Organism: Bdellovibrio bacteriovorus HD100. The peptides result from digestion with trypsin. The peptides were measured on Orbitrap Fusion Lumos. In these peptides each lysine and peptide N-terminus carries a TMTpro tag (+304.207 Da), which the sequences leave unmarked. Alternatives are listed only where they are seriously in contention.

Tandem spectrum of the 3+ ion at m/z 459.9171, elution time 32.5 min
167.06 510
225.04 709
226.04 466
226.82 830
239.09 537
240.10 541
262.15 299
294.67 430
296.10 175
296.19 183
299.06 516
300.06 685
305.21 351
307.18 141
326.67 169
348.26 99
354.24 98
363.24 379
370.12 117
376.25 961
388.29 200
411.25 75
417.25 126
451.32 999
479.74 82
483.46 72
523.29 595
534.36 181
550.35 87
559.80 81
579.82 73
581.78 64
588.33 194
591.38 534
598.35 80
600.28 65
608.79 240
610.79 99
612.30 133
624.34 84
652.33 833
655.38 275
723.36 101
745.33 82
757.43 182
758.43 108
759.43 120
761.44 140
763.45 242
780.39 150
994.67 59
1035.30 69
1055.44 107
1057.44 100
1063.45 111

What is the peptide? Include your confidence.
AM(ox)EAGM(ox)K
Posterior probability: 0.99
Close rivals: none found

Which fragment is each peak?
451.32 [y1+], 598.35 [y2+], 655.38 [y3+], 376.25 [b1+], 523.29 [b2+], 652.33 [b3+], 723.36 [b4+], 780.39 [b5+], 534.36 [y2-CH4SO+], 591.38 [y3-CH4SO+], 588.33 [b3-CH4SO+], 348.26 [a1+], 624.34 [a3+], 305.21 [intact tag]

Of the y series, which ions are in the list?
y1, y2 and y3.

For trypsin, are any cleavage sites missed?
Missed sites: 0.

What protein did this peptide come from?
Small ribosomal subunit protein uS11 (rpsK, Q6MJ34), residues 75 to 81.